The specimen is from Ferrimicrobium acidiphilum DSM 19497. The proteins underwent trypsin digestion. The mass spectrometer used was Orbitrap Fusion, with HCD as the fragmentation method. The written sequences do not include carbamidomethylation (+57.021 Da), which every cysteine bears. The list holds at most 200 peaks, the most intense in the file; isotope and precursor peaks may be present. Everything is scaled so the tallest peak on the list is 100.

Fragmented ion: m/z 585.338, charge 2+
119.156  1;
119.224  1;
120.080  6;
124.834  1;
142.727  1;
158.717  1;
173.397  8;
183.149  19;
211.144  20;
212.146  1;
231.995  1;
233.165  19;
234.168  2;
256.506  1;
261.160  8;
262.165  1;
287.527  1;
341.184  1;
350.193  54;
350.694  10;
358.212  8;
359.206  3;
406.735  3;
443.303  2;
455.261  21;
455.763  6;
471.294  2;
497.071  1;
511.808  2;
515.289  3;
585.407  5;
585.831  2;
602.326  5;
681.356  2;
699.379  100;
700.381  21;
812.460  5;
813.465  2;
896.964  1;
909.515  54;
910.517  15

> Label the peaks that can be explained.
* 699.379 = y7
* 350.193 = y7^2
* 909.515 = y9
* 700.381 = y7+i
* 455.261 = y9^2
* 211.144 = int(LP)
* 183.149 = int(LP-CO)
* 233.165 = a2
* 910.517 = y9+i
* 350.694 = y7^2+i
* 261.160 = b2
* 358.212 = b3
* 455.763 = y9^2+i
* 120.080 = imm. F
* 812.460 = y8
* 602.326 = y6
* 406.735 = y8^2
* 359.206 = y3
* 515.289 = y5
* 511.808 = y10^2
* 443.303 = a4
* 471.294 = b4
* 813.465 = y8+i
* 234.168 = a2+i
* 341.184 = y7-H2O^2
* 212.146 = int(LP)+i
* 262.165 = b2+i

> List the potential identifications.
FLPLPSGVPSR
Chance of being right: 99%
Close rivals: none in contention

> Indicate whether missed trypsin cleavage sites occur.
Zero missed sites.